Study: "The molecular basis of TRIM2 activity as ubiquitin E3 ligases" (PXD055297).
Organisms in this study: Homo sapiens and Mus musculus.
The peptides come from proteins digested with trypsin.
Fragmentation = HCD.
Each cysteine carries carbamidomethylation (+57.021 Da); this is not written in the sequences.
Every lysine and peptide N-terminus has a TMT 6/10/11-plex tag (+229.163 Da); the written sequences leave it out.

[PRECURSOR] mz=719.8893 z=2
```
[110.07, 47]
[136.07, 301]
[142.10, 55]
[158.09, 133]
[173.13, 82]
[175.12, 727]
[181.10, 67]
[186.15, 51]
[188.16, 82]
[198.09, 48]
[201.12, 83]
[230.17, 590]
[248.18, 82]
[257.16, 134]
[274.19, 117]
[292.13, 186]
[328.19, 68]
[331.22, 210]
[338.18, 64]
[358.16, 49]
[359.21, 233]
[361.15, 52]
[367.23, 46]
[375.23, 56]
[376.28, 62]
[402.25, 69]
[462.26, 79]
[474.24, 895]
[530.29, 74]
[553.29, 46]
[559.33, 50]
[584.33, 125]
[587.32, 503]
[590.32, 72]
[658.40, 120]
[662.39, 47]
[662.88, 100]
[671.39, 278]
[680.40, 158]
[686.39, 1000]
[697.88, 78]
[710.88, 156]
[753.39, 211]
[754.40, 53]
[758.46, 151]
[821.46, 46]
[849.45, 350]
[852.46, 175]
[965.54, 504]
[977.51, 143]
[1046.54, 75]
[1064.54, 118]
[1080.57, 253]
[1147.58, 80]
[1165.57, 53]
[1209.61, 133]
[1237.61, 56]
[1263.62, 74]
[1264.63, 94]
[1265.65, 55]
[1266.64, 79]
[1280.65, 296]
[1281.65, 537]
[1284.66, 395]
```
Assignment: EDLVYQSTVR [0.99]
Error: -1.8 ppm; Intensity explained: 67%; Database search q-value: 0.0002; Measured neutral mass: 1437.764 Da; Order taken from the database: none
Peak labels:
- 136.07: imm. Y
- 158.09: y1-NH3
- 173.13: internal-TV-CO
- 175.12: y1
- 201.12: internal-TV
- 230.17: cleaved tag
- 257.16: y2-NH3
- 274.19: y2
- 292.13: internal-YQ
- 328.19: internal-DLV
- 331.22: a1
- 359.21: b1
- 375.23: y3
- 462.26: y4
- 474.24: b2
- 587.32: b3
- 590.32: y5
- 658.40: a4
- 686.39: b4
- 710.88: precursor-H2O++
- 753.39: y6
- 821.46: a5
- 849.45: b5
- 852.46: y7
- 965.54: y8
- 977.51: b6
- 1046.54: b7-H2O
- 1064.54: b7
- 1080.57: y9
- 1147.58: b8-H2O